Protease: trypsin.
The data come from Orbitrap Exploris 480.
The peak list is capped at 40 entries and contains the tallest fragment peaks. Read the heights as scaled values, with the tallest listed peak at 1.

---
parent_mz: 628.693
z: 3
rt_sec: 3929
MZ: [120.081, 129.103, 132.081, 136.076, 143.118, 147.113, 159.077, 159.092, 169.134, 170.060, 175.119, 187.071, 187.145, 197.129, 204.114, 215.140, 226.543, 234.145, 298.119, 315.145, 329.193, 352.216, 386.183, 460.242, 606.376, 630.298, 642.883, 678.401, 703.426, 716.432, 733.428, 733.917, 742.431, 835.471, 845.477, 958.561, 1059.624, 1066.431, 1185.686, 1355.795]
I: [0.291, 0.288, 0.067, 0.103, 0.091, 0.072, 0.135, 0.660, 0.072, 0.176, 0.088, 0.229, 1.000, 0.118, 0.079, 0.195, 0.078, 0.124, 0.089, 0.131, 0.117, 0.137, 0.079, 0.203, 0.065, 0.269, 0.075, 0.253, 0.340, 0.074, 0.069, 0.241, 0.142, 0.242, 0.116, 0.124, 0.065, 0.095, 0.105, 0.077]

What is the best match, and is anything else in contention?
TLWQAVNLLEKKPESK
How sure: 0.99

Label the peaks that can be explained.
147.11 y1 | 234.15 y2 | 460.24 y4 | 716.43 y6 | 845.48 y7 | 958.56 y8 | 1185.69 y10 | 642.88 y11^2 | 1355.80 y12 | 678.40 y12^2 | 742.43 y13^2 | 835.47 y14^2 | 215.14 b2 | 129.10 y1-H2O | 733.43 y13-H2O^2 | 733.92 y13-NH3^2 | 197.13 b2-H2O | 187.15 a2 | 315.15 int WQ | 386.18 int WQA | 159.09 immonium W

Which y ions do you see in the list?
y1, y2, y4, y6, y7, y8, y10, y11, y12, y13 and y14.

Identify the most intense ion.
m/z 187.145 is a2: the first 2 residues (TL), charge 1+, minus CO.